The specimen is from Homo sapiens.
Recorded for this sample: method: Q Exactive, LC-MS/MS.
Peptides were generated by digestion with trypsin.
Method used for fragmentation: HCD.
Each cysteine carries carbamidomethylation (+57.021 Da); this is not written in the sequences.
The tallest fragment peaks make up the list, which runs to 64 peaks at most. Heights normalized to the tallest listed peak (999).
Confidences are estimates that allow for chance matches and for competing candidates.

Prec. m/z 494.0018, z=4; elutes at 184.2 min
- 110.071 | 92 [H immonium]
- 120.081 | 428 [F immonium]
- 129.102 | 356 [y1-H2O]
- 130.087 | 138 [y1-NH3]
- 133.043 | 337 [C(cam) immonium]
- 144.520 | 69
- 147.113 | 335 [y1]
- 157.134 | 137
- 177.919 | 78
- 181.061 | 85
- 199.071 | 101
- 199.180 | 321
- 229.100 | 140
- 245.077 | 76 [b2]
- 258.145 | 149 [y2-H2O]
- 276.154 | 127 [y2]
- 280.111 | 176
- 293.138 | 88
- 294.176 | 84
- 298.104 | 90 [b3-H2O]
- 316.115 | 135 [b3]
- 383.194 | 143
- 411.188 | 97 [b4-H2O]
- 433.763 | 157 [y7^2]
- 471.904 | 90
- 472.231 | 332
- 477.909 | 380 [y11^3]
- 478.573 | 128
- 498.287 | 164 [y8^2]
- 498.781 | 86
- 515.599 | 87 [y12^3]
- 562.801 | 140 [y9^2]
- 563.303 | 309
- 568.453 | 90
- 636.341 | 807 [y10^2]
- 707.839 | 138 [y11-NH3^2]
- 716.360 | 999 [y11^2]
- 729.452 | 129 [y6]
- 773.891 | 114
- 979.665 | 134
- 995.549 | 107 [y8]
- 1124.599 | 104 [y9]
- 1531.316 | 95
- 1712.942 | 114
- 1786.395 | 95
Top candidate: EDALICFEEHIRALEK
P(correct): 0.99
Precursor mass error: +2.9 ppm; Explained intensity: 65%; Bond coverage: 11 of 15; Protein match: Pre-mRNA-processing factor 40 homolog A (PRPF40A, O75400); Species: Homo sapiens; Residues the ladder does not order: E1-D2, I11-L14